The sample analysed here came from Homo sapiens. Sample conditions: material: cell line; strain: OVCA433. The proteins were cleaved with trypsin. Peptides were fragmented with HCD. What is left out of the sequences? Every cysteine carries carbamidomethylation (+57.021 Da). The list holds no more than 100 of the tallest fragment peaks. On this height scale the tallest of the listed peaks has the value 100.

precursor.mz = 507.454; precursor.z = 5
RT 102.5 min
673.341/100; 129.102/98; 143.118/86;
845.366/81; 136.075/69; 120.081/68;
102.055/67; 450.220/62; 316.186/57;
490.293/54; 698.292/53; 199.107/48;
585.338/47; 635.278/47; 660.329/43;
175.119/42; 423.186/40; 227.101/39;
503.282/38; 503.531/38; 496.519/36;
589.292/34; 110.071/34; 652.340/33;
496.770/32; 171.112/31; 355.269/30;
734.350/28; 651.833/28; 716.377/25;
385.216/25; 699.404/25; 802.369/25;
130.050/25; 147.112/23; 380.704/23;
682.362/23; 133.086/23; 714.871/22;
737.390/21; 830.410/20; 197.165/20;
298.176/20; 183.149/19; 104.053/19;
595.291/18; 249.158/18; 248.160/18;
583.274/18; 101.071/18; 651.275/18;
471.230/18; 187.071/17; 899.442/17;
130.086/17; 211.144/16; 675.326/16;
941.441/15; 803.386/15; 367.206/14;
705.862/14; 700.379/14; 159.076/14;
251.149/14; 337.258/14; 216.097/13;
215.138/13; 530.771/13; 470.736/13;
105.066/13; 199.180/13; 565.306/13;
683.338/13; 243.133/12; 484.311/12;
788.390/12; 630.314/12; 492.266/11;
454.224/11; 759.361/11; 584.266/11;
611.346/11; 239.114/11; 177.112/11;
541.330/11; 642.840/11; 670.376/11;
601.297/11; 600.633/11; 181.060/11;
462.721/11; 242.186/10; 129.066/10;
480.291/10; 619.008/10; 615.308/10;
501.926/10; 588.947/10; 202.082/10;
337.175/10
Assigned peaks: {"y(1) +K": 147.112, "y(2) +T": 248.160, "y(3) +H": 385.216, "y(5) +SI": 585.338, "y(6) +M": 716.377, "y(7) +N": 830.410, "b(2) +KL": 242.186, "b(3) +L": 355.269, "b(4) +E": 484.311, "b(5) +G": 541.330, "b(6) +E": 670.376, "b(11)²⁺": 642.840, "b(13)²⁺ +SG": 714.871, "b(14)²⁺ +M(ox)": 788.390, "y(1)-H2O": 129.102, "y(1)-NH3": 130.086, "y(3)-H2O": 367.206, "y(4)-H2O": 480.291, "y(8)-NH3": 941.441, "y(8)-H2O²⁺": 470.736, "y(8)-NH3²⁺": 471.230, "b(3)-H2O": 337.258, "b(13)-H2O²⁺": 705.862, "Imm-Q": 101.071, "Imm-E": 102.055, "Imm-M": 104.053, "Imm-H": 110.071}
Putative IDs:
1. KLLEGEESRLESGM(ox)QNMSIHTK: firm
Modified residues: oxidation on M14; Calculated mass: 2532.2312 Da; Matched intensity: 25%; Bond coverage: 14 of 21; Species: Homo sapiens; Measured neutral mass: 2532.234 Da; Stretches of unproven order: K1-L2, E7-E11, S12-G13, S18-I19